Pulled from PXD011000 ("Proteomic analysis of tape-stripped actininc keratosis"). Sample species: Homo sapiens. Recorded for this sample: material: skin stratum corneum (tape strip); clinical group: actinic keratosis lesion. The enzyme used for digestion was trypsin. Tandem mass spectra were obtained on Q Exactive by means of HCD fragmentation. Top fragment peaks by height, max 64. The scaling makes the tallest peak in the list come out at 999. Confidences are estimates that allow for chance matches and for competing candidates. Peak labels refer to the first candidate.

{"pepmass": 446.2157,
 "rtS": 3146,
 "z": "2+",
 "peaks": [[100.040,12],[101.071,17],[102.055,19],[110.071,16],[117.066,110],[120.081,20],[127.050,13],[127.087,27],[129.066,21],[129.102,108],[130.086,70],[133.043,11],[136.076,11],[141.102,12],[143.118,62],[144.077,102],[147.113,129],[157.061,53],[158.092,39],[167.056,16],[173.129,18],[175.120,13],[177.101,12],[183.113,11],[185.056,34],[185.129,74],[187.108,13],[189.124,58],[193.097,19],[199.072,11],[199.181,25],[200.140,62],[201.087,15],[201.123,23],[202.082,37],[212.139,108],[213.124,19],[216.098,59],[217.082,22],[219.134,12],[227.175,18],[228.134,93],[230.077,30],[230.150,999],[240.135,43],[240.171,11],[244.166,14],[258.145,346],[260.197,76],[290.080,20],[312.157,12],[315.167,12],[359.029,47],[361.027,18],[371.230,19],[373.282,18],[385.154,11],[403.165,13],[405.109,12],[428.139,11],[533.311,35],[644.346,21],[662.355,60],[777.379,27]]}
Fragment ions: 147.113 -> y1 +K, 260.197 -> y2 +L, 373.282 -> y3 +I, 533.311 -> y4 +C[+57.0215], 662.355 -> y5 +E, 777.379 -> y6 +D, 230.077 -> b2 +[+57.0215]-GD, 129.102 -> y1-H2O, 130.086 -> y1-NH3, 644.346 -> y5-H2O, 202.082 -> a2, 102.055 -> imm. E, 133.043 -> imm. C(cam)
Interpretation: [+57.0215]-GDEC[+57.0215]ILK (prob. 0.40)
Observed mass: 890.417 Da